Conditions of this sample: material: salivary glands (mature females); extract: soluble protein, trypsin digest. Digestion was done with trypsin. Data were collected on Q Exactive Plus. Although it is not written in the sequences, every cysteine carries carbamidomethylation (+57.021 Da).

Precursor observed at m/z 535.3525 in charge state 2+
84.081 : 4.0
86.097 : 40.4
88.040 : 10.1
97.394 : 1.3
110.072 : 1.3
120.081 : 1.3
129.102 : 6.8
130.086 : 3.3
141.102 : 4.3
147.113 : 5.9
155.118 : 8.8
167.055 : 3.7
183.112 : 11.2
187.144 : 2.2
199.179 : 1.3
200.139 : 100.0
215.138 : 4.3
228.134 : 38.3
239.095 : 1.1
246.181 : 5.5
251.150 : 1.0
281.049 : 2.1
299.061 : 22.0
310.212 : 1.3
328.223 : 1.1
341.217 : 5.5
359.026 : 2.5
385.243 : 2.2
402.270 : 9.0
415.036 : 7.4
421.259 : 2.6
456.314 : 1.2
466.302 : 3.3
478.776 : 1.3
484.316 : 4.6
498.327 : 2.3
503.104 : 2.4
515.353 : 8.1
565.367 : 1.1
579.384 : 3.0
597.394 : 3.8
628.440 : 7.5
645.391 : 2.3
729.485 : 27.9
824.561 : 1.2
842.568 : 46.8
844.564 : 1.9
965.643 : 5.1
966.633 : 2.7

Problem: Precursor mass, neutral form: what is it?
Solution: (m/z − 1.00728) × 2 = 1068.690 Da.

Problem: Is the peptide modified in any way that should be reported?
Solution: Modifications to report: none.

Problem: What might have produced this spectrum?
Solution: NIITLLGVVK, firm

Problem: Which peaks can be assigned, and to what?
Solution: 84.081 = imm(K-NH3) | 86.097 = imm(L/I) | 129.102 = y1-H2O | 130.086 = y1-NH3 | 147.113 = y1 | 187.144 = int. IT-CO | 200.139 = a2 | 215.138 = int. IT | 228.134 = b2 | 246.181 = y2 | 328.223 = y3-NH3 | 341.217 = b3 | 385.243 = y4-NH3 | 402.270 = y4 | 498.327 = y5-NH3 | 515.353 = y5 | 628.440 = y6 | 729.485 = y7 | 824.561 = y8-H2O | 842.568 = y8

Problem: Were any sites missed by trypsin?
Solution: No, none.

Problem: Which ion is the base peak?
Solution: m/z 200.139 is assigned as a2, that is, the first 2 residues (NI), charge 1+, minus CO.